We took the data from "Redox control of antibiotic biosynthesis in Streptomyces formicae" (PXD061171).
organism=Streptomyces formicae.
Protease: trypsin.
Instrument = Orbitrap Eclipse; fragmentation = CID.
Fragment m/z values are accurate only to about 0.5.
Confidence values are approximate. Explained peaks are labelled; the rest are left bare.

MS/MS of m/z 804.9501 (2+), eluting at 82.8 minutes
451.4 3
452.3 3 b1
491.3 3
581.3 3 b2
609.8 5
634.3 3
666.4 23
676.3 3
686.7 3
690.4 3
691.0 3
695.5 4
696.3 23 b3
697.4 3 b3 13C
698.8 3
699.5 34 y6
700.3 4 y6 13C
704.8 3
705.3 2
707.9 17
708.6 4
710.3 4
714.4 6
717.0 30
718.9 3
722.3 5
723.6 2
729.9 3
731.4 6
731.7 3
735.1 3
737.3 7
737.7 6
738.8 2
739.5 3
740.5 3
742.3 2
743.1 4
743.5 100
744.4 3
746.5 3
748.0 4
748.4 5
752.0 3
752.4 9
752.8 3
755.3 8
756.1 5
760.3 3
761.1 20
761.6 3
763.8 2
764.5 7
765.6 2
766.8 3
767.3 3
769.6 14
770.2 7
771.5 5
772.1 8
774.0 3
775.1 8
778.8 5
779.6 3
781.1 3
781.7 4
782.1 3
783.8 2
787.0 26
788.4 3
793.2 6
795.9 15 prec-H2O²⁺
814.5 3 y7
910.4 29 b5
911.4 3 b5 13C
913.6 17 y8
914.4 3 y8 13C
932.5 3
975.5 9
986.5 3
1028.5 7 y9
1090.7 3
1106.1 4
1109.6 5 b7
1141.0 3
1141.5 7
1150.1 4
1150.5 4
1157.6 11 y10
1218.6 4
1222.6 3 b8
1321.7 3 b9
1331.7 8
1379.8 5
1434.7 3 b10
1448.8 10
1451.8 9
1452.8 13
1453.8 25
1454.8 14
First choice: (+304.21)-FEDVDAQLVLR (very strong, 99%)
PTMs: a TMTpro tag on the N-terminus
Chemical formula: C66[13C]7H118N16[15N]2O22
Theoretical neutral mass: 1607.8844 Da
Error: +0.8 ppm
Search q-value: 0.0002
Stretches of unproven order: A6-Q7